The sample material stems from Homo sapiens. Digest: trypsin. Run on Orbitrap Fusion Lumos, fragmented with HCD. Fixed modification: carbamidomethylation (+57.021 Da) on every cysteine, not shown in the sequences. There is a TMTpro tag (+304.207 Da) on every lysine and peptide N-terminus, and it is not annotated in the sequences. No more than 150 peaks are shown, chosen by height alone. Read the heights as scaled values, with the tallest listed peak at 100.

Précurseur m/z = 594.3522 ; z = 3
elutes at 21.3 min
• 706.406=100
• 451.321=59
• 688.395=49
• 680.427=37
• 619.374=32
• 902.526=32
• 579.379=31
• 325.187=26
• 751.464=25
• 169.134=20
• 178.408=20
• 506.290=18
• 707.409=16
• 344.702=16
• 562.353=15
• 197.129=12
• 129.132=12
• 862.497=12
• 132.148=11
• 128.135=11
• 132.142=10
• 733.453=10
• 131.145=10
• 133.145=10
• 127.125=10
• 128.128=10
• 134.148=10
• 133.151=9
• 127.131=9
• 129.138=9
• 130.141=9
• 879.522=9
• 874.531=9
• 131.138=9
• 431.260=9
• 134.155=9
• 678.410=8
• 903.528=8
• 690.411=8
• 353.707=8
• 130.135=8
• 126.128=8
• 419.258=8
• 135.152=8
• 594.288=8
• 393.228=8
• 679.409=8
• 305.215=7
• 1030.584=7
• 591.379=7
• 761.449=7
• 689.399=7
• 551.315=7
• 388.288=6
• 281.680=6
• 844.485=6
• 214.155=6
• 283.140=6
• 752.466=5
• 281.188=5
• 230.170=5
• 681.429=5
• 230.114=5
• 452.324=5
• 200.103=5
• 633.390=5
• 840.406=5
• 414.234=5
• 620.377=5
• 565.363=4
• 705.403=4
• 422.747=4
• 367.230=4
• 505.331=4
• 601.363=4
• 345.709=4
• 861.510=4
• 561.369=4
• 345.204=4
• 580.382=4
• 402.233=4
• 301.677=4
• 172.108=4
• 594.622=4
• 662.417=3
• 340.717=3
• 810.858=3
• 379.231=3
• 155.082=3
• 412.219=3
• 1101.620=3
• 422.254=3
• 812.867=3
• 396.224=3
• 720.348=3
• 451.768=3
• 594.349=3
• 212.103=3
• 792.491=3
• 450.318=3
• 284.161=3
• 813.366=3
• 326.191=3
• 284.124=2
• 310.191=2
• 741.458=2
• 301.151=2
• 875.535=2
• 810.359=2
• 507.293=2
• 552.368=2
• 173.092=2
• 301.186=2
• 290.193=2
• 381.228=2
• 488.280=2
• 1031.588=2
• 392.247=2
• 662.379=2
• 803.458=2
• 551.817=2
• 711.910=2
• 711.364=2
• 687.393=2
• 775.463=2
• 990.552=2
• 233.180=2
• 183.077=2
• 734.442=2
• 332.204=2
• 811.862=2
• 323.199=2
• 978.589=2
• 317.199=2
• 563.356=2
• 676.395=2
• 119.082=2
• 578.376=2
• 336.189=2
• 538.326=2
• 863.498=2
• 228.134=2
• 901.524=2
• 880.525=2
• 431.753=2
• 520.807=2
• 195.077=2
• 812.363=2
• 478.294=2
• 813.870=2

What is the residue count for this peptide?
The peptide has 11 residues.

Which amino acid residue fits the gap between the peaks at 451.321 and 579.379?
A gap of 128.058 fits glutamine (Q), residue mass 128.059.

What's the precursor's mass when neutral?
1780.035 Da, found by subtracting 1.00728 from the m/z and multiplying the difference by 3.

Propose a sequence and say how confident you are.
NSLSPVQATQK (very high, 99%)

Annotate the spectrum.
reporter = 126.128, reporter = 127.125, reporter = 127.131, reporter = 128.128, reporter = 128.135, reporter = 129.132, reporter = 129.138, reporter = 130.135, reporter = 130.141, reporter = 131.138, reporter = 131.145, reporter = 132.142, reporter = 132.148, reporter = 133.145, reporter = 133.151, reporter = 134.148, reporter = 134.155, reporter = 135.152, internal AT-H2O = 155.082, internal PV-CO = 169.134, internal QA-CO = 172.108, internal AT = 173.092, internal PV = 197.129, internal QA = 200.103, internal TQ-H2O = 212.103, internal VQ = 228.134, internal TQ = 230.114, y2-NH3 2+ = 281.680, internal QAT-H2O = 283.140, internal SPV = 284.161, y2 2+ = 290.193, internal QAT = 301.151, whole tag = 305.215, internal PVQ = 325.187, internal PVQ iso1 = 326.191, y3-NH3 2+ = 332.204, y3 2+ = 340.717, y4-H2O 2+ = 367.230, internal PVQA = 396.224, internal SPVQ = 412.219, b1 = 419.258, y5-H2O 2+ = 431.260, y5-NH3 2+ = 431.753, y1 = 451.321, y1 iso1 = 452.324, a2 = 478.294, b2-H2O = 488.280, b2 = 506.290, b2 iso1 = 507.293, y7 2+ = 538.326, y2-H2O = 561.369, y2-NH3 = 562.353, y2-NH3 iso1 = 563.356, y2 = 579.379, y2 iso1 = 580.382, a3 = 591.379, precursor 3+ = 594.349, b3-H2O = 601.363, b3 = 619.374, b3 iso1 = 620.377, y3-H2O = 662.417, a4 = 678.410, y3 = 680.427, y3 iso1 = 681.429, b4-H2O = 688.395, b4-H2O iso1 = 689.399, b4 = 706.406, b4 iso1 = 707.409, y4-H2O = 733.453, y4-NH3 = 734.442, y4 = 751.464, y4 iso1 = 752.466, a5 = 775.463, b5 = 803.458, y5-H2O = 861.510, y5-NH3 = 862.497, y5-NH3 iso1 = 863.498, a6 = 874.531, a6 iso1 = 875.535, y5 = 879.522, y5 iso1 = 880.525, b6 = 902.526, b6 iso1 = 903.528, y6 = 978.589, b7 = 1030.584, b7 iso1 = 1031.588, b8 = 1101.620

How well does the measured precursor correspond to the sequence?
The theoretical m/z is 594.3519, which gives an error of +0.4 ppm.